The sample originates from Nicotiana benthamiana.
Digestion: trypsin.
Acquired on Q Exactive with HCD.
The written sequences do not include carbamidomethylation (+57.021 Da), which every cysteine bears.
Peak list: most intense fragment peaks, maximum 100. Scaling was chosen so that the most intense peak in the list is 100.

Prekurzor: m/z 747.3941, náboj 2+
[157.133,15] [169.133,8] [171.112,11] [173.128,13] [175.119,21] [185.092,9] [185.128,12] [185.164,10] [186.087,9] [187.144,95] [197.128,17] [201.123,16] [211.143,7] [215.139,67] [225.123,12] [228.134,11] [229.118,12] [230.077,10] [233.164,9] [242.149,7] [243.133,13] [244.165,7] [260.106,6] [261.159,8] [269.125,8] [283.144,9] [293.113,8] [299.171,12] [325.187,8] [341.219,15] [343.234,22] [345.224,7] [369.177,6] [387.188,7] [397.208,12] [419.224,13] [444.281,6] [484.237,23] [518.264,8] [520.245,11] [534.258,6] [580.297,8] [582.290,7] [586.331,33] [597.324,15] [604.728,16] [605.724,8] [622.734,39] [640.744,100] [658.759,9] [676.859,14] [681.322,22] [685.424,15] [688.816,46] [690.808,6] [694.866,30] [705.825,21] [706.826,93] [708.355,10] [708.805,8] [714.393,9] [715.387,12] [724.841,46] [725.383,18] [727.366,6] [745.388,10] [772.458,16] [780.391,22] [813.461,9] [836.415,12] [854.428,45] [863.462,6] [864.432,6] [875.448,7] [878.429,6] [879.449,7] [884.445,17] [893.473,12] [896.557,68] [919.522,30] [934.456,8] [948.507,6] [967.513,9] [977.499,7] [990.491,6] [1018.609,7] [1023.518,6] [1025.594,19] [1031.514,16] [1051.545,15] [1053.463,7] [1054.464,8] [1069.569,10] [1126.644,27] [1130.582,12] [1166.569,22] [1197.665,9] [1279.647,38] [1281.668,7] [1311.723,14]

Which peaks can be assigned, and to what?
261.159: y2 | 419.224: y4 | 534.258: y5 | 681.322: y6 | 780.391: y7 | 893.473: y8 | 1051.545: y10 | 1166.569: y11 | 1279.647: y12 | 215.139: b2 | 714.393: b7 | 813.461: b8 | 875.448: y8-H2O | 977.499: y9-NH3 | 197.128: b2-H2O | 187.144: a2 | 387.188: int LDGT

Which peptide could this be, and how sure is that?
TILDGTLVFDSANK [0.99]

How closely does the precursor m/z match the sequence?
Since the calculated m/z is 747.3959, the error works out to -2.5 ppm.

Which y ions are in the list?
y2, y4, y5, y6, y7, y8, y10, y11 and y12.